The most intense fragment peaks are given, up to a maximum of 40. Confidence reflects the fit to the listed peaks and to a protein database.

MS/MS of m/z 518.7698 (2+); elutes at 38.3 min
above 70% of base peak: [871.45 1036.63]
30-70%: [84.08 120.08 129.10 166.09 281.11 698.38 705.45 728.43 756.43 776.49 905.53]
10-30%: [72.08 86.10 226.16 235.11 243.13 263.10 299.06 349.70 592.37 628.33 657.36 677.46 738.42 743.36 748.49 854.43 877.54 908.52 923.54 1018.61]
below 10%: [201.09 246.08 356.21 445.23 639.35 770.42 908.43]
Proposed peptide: KPKSDTVDF
Certainty: confident, 99%
Lower-ranked matches: none
Modifications: none; Formula: C46H73N11O16; Theoretical neutral mass: 1035.5237 Da; Error: +1.3 ppm; Bonds covered: 5 of 8; Neutral mass: 1035.525 Da; Residues the ladder does not order: K3-T6
Identified fragments:
* 166.09 = y1
* 281.11 = y2
* 908.43 = y8
* 226.16 = b2
* 657.36 = b6
* 756.43 = b7
* 871.45 = b8
* 263.10 = y2-H2O
* 639.35 = b6-H2O
* 738.42 = b7-H2O
* 854.43 = b8-NH3
* 728.43 = a7
* 628.33 = internal PKSDTV
* 72.08 = imm V
* 84.08 = imm K-NH3
* 120.08 = imm F

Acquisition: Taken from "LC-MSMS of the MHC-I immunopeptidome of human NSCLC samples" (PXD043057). The sample under study is from Homo sapiens. Sample details: material: lung tumor tissue; clinical group: non-small cell lung carcinoma; extract: MHC class I immunoprecipitation (W6/32), eluted peptides. There was no protease digestion in this experiment. The peptides were measured on orbitrap.